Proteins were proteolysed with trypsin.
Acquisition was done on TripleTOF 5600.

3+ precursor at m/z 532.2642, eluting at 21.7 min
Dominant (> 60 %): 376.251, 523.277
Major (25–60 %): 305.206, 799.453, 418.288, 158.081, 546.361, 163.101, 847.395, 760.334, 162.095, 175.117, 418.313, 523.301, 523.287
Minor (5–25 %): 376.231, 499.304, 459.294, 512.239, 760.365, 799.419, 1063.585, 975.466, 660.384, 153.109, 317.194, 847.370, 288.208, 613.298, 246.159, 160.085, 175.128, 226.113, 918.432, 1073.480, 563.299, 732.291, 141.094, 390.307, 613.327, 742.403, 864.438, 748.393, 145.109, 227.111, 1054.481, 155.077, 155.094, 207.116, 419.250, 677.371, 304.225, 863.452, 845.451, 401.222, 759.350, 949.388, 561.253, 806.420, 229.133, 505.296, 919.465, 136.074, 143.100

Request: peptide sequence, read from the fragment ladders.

In neutral form, the 3+ precursor at m/z 532.2642 has a mass of 1593.771 Da.

The y ladder begins at 19.018 (water plus a proton) and is read from the C-terminus:
y1 175.117: +156.099 = R
y 512.239: +337.122 = unidentified residues
y 613.298: +101.059 = T
y 760.365: +147.067 = F
y 847.395: +87.030 = S
y 918.432: +71.037 = A
y 975.466: +57.034 = G
Interval from the last y ion to the full peptide (MH+): 619.31 = maybe E + W, after taking off the terminal +304.21; order not shown

Start at 1.007 (a proton) and follow the b series from the N-terminus:
b1 376.251: +375.244 = A with the terminal +304.21
b2 523.287: +147.036 = M(+15.99)
b4 677.371: +154.084 = maybe G + P; order not shown
b5 748.393: +71.022 = A

b 523.287 plus y 975.466 differs from the neutral mass plus two protons by 97.03 = P

From these steps alone: [+304.2054]-AM[+15.9949]PGASFT(337.122 Da)R.

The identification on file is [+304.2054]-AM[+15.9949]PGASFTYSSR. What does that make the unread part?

337.122 = YSS (calculated 337.127)
Whole peptide: calculated 1593.776 Da, measured 1593.771.

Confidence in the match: very high, 99%
Matched peaks:
- b1, 376.251
- y7, 847.395
- y1, 175.117
- b2, 523.287
- y4, 512.239
- y6, 760.365
- y9, 975.466
- y5, 613.298
- y8, 918.432
- b5, 748.393
- y10-H2O, 1054.481
- b4, 677.371
- immonium Y, 136.074